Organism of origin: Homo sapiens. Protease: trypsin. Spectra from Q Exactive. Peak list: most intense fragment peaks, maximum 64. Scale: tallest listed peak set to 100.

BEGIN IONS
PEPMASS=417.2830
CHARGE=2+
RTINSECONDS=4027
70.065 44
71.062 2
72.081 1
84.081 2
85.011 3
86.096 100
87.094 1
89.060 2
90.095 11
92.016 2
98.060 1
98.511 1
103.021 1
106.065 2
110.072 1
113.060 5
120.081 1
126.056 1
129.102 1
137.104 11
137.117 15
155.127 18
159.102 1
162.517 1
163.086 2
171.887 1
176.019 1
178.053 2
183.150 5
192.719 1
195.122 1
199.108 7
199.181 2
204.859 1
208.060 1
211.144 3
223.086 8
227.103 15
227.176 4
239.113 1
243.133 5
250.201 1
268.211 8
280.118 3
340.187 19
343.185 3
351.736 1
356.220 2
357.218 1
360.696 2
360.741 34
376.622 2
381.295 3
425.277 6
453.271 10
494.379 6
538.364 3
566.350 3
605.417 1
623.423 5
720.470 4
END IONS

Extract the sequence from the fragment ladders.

Converting the precursor at m/z 417.2830 (2+) to neutral mass gives 832.551 Da.

y series, C-terminal end first, starting from the mass of water plus a proton (19.018):
y1 155.127: +136.109 = K(+8.01)
y2 268.211: +113.084 = L/I
y3 381.295: +113.084 = L/I
y4 494.379: +113.084 = L/I
y5 623.423: +129.044 = E
y6 720.470: +97.047 = P
The last y ion falls 113.09 short of MH+, which corresponds to L/I

b fragments, read from the N-terminus, starting with one proton (1.007):
b2 211.144: +210.137 = a gap that fits L/I + P (order open)
b3 340.187: +129.043 = E
b4 453.271: +113.084 = L/I
b5 566.350: +113.079 = L/I
Gap from the last b ion to MH+ - H2O: 249.20 = a gap, left open

We match the spectrum to LPELLLK[+8.0142], calculated mass 832.551 Da. These steps cannot tell L from I.

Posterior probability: 0.99
Peak identities: {"86.096": "imm L/I", "70.065": "imm P", "360.741": "y6++", "340.187": "b3+", "155.127": "y1+", "137.117": "y1-H2O+", "227.103": "int(PE)", "453.271": "b4+", "268.211": "y2+", "199.108": "int(PE-CO)", "425.277": "a4+", "494.379": "y4+", "183.150": "a2+", "623.423": "y5+", "243.133": "int(EL)", "227.176": "int(LL)", "720.470": "y6+", "211.144": "b2+", "381.295": "y3+", "566.350": "b5+", "356.220": "int(ELL)", "199.181": "int(LL-CO)", "250.201": "y2-H2O+", "605.417": "y5-H2O+", "351.736": "y6-H2O++"}